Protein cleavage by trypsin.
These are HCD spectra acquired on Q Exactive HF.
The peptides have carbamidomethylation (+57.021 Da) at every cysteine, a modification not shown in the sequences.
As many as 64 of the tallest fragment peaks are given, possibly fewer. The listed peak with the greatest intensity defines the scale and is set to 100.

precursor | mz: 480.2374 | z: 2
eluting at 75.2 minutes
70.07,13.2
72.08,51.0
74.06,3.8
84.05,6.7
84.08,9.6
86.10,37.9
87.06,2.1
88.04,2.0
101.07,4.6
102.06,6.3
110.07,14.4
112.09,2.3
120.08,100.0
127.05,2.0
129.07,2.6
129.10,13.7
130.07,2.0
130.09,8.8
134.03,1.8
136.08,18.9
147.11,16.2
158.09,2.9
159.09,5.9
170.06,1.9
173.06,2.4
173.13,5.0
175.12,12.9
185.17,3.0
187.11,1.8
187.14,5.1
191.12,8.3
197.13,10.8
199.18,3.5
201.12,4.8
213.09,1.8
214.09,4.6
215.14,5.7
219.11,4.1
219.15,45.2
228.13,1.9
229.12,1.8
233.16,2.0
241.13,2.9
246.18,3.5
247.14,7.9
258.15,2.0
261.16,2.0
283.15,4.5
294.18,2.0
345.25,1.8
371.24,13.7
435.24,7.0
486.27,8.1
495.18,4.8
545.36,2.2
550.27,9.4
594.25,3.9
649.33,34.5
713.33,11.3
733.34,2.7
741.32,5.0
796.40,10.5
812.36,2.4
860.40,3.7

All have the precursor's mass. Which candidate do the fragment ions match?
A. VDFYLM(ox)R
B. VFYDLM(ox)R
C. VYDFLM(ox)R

B - VFYDLM(ox)R.

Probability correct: 0.99
Annotation:
y1 +R	175.12
y3 +LM(ox)	435.24
y4 +D	550.27
y5 +Y	713.33
y6 +F	860.40
b2 +VF	247.14
y1-NH3	158.09
y3-CH4SO	371.24
y4-CH4SO	486.27
y5-CH4SO	649.33
y6-CH4SO	796.40
a2	219.15
int DL-CO	201.12
int DL	229.12
V immonium	72.08
L/I immonium	86.10
D immonium	88.04
R-NH3 immonium	112.09
F immonium	120.08
Y immonium	136.08